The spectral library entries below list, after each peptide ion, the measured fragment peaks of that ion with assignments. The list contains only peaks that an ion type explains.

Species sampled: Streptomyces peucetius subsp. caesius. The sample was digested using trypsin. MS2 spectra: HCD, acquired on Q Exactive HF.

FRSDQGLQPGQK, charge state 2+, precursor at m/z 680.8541
101.072 17 Imm-Q
120.081 8 Imm-F
129.102 25 y1-H2O
130.087 16 y1-NH3
147.113 17 y1
155.082 8 PG internal
186.087 3 QG internal
257.162 9 y2-H2O
258.145 17 y2-NH3
275.174 5 y2
283.140 32 QPG internal
287.150 5 b2-NH3
332.193 11 y3
411.234 5 y4-H2O
412.221 11 y4-NH3
429.246 85 y4
506.237 28 b4
540.279 10 y5-NH3
634.286 5 b5
672.339 11 p-NH3++
691.312 13 b6
776.405 13 a7
804.406 25 b7
904.466 31 a8
932.460 100 b8
1057.536 4 y10
1058.532 5 y10 isotope
1086.536 14 b10
1214.589 10 b11
ID confidence: near certain, 99%

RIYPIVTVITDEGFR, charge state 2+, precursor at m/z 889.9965
136.076 26 Imm-Y
157.109 12 y1-H2O
158.093 14 y1-NH3
173.129 7 VT-CO internal
175.119 54 y1
183.113 8 VT-H2O internal
183.150 11 PI-CO internal
185.165 13 IV-CO internal
187.072 10 EG internal
197.129 14 IT-H2O internal
201.124 16 VT internal
211.144 10 PI internal
213.160 10 IV internal
215.140 9 IT internal
310.214 7 PIV internal
362.181 8 y3-NH3
379.209 33 y3
508.252 100 y4
880.991 16 p-H2O++
881.483 65 p-NH3++
1037.535 8 y9
1136.601 7 y10
1254.698 7 b11-NH3
1271.740 66 b11
1346.736 16 y12
1400.777 14 b12
1509.805 7 y13
1622.871 7 y14
ID confidence: near certain, 99%

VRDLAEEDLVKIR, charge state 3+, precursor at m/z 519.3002
120.081 8 b2-NH3++
158.093 15 y1-NH3
175.119 73 y1
200.139 7 y3-NH3++
201.088 9 AE internal
201.123 18 DL-CO internal
227.066 7 ED-H2O internal
228.172 7 VK internal
229.118 7 DL internal
239.150 11 b2-NH3
245.077 8 ED internal
256.177 7 b2
258.187 8 y4++
288.203 35 y2
314.729 14 y5++
371.204 18 b3
372.247 9 y6++
399.271 8 y3-NH3
416.299 100 y3
484.289 24 b4
498.341 7 y4-NH3
513.294 6 p-H2O+++
515.367 91 y4
527.332 12 a5
555.326 51 b5
628.451 33 y5
656.371 13 a6
684.367 57 b6
743.478 30 y6
785.419 8 a7
813.415 19 b7
872.517 8 y7
910.426 7 b8-H2O
928.439 84 b8
1041.531 15 b9
ID confidence: near certain, 99%

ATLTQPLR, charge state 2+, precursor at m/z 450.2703
70.066 20 Imm-P
74.061 14 Imm-T
84.045 3 Imm-Q-NH3
86.097 100 Imm-L/I
101.072 6 Imm-Q
145.097 29 a2
155.081 10 b2-H2O
173.092 21 b2
175.119 33 y1
187.144 16 TL-CO internal
197.129 7 TL-H2O internal
215.139 9 TL internal
230.113 8 TQ internal
268.166 12 b3-H2O
288.205 5 y2
368.229 7 y3-NH3
385.257 43 y3
405.744 5 y7-H2O++
496.290 8 y4-NH3
513.313 20 y4
614.363 45 y5
727.449 23 y6
ID confidence: near certain, 99%

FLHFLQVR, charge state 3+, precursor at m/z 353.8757
84.045 6 Imm-Q-NH3
86.097 19 Imm-L/I
101.072 3 Imm-Q
110.072 33 Imm-H
120.081 100 Imm-F
158.093 6 y1-NH3
175.119 13 y1
223.155 5 LH-CO internal
233.165 4 a2
251.150 18 LH internal
257.138 3 HF-CO internal
274.187 8 y2
285.137 3 HF internal
380.205 4 b3-H2O
384.233 2 y3-H2O
385.219 8 y3-NH3
391.721 4 y6-NH3++
398.219 16 b3
400.231 7 y6++
402.246 11 y3
515.331 10 y4
645.371 5 y5-NH3
662.398 21 y5
ID confidence: near certain, 99%

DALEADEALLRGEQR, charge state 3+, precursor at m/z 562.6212
158.092 5 y1-NH3
159.077 54 a2
175.119 29 y1
187.071 53 b2
201.087 8 EA internal
215.139 13 LE-CO internal
243.135 14 LE internal
245.078 8 DE internal
272.160 7 a3
300.155 14 b3
303.178 55 y2
316.113 11 EAD internal
471.778 29 y8++
489.242 7 y4
536.297 43 y9++
593.811 18 y10++
628.318 5 y5-NH3
629.332 100 y11++
684.843 13 y12-H2O++
693.853 78 y12++
741.407 10 y6-NH3
750.395 39 y13++
1197.610 6 b11
ID confidence: near certain, 99%